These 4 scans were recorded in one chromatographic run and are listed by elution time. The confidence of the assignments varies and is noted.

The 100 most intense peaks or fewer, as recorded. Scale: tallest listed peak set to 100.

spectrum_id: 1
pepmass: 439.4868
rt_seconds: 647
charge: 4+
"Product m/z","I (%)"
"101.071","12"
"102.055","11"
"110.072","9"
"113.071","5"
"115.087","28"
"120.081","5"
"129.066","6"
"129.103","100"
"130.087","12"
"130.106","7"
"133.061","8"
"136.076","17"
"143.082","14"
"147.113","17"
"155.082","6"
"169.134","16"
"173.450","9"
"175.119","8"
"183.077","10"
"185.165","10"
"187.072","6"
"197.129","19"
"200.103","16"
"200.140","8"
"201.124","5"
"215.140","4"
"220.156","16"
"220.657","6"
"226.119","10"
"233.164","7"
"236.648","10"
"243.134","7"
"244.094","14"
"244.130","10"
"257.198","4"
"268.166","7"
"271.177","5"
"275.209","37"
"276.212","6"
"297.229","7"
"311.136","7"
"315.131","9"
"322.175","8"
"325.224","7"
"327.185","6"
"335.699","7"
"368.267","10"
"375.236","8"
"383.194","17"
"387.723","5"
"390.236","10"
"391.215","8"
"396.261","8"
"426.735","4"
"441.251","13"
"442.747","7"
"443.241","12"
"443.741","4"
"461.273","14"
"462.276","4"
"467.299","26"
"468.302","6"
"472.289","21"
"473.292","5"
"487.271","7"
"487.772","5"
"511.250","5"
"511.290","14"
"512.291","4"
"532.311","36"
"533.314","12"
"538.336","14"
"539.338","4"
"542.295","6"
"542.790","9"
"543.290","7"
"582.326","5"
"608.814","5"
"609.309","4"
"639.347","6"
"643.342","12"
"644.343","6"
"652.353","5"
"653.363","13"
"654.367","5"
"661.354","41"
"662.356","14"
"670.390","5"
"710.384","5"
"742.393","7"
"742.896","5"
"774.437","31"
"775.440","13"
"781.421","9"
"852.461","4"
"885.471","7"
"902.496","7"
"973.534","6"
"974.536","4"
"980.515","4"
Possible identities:
- KMNHTVVKEDTPSIR: 0.55
- anything else: 0.45
Neutral mass: 1753.918 Da
Annotation: y(1) at 175.119; y(3) at 375.236; y(4) at 472.289; y(4)^2 at 236.648; b(4) at 511.250; y(2)-NH3 at 271.177; Imm-E at 102.055; Imm-H at 110.072; y(4)+i at 473.292

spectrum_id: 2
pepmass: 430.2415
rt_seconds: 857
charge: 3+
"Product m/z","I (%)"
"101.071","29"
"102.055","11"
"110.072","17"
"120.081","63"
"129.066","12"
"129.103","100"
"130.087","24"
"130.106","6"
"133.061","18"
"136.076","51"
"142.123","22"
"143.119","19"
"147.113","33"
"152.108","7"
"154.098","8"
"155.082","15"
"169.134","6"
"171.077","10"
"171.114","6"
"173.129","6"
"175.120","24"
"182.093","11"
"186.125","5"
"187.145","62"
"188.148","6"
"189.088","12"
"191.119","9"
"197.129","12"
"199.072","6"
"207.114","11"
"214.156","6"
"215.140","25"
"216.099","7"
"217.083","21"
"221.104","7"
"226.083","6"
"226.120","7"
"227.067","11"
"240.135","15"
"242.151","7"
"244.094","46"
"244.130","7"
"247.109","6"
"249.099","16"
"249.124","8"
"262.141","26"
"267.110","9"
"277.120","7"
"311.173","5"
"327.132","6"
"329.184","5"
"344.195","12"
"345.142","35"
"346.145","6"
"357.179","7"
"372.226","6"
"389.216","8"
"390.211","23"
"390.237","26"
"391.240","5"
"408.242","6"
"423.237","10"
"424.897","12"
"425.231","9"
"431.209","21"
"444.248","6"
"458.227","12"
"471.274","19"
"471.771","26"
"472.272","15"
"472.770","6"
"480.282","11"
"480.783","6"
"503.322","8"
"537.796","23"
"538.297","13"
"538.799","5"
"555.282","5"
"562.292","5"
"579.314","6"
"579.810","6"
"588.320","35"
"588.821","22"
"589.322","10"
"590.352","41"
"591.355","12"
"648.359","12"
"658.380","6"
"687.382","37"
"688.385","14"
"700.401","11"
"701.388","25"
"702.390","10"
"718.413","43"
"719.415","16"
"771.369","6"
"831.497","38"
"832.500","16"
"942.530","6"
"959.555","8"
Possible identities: no reliable match
Neutral mass: 1287.703 Da

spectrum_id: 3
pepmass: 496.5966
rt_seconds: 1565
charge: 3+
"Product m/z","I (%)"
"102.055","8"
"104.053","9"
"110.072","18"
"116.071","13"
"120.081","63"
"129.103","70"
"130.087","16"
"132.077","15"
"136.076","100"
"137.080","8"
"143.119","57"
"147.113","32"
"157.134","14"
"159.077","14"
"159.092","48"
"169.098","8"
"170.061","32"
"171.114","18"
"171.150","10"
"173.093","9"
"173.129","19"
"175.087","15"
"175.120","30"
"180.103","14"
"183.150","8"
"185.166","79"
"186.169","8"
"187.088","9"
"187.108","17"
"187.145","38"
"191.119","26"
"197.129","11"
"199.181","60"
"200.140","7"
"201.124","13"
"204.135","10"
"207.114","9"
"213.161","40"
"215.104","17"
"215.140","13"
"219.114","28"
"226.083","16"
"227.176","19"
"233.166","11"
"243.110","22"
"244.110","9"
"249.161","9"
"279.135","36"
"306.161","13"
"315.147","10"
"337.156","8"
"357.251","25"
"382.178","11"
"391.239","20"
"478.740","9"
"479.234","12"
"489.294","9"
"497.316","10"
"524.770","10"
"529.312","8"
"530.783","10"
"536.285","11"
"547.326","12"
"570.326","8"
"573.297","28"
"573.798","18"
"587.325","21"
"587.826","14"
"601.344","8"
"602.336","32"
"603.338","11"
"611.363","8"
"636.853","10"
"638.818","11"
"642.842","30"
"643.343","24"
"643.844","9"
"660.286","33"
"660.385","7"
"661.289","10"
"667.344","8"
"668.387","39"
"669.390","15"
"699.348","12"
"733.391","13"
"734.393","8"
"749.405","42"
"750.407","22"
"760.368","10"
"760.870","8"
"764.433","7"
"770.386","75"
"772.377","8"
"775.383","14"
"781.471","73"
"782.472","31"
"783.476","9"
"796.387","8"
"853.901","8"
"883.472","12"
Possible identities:
- WQIDNDKVWKR: 0.55
- anything else: 0.45
Neutral mass: 1486.768 Da
Annotation: y(1) at 175.120; y(3) at 489.294; y(8)^2 at 530.783; y(9)^2 at 587.325; b(2) at 315.147; y(10)-NH3^2 at 642.842; Imm-W at 159.092; y(9)^2+i at 587.826; y(10)-NH3^2+i at 643.343; y(10)-NH3^2+2i at 643.844

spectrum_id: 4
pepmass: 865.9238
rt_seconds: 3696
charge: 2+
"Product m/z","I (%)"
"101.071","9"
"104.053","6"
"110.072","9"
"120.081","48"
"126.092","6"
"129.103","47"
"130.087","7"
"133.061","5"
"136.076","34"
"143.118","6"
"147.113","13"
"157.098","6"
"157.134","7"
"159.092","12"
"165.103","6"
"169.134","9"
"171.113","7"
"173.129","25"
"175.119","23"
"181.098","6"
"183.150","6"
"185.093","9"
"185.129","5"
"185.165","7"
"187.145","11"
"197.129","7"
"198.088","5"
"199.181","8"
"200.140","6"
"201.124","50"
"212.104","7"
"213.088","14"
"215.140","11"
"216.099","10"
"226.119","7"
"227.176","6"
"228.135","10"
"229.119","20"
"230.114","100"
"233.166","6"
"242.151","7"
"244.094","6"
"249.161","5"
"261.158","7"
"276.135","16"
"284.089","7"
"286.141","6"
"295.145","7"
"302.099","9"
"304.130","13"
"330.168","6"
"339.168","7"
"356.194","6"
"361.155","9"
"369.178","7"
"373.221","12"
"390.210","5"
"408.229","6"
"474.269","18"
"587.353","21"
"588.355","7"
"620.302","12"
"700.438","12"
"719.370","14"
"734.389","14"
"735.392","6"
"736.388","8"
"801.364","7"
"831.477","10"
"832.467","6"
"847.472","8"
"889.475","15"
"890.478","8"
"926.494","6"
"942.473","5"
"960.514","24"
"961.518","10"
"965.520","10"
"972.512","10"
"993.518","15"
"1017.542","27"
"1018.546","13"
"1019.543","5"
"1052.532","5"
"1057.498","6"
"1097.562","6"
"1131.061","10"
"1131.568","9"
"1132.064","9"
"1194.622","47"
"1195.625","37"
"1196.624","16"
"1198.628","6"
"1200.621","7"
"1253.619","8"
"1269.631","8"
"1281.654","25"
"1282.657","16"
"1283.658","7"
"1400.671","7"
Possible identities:
- SSFQSPSYVSIEMIR: 0.75
- anything else: 0.25
Neutral mass: 1729.833 Da
Annotation: y(1) at 175.119; y(7) at 847.472; y(9) at 1097.562; y(10) at 1194.622; y(11) at 1281.654; y(8)-NH3 at 993.518; b(3)-H2O at 304.130; Imm-Q at 101.071; Imm-M at 104.053; Imm-F at 120.081; Imm-Y at 136.076; y(10)+i at 1195.625; y(10)+2i at 1196.624; y(11)+i at 1282.657; y(11)+2i at 1283.658

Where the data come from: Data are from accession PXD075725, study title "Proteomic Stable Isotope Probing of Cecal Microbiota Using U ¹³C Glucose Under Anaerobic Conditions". Recorded for this sample: organism: mouse cecal microbiota; treatment: 100% U-13C glucose labelling; medium: deoxygenated M9 medium with 0.3 g/L sodium thioglycolate; setting: anaerobic incubation. Protease used: trypsin. Acquisition details: instrument Orbitrap Fusion Lumos, fragmentation HCD.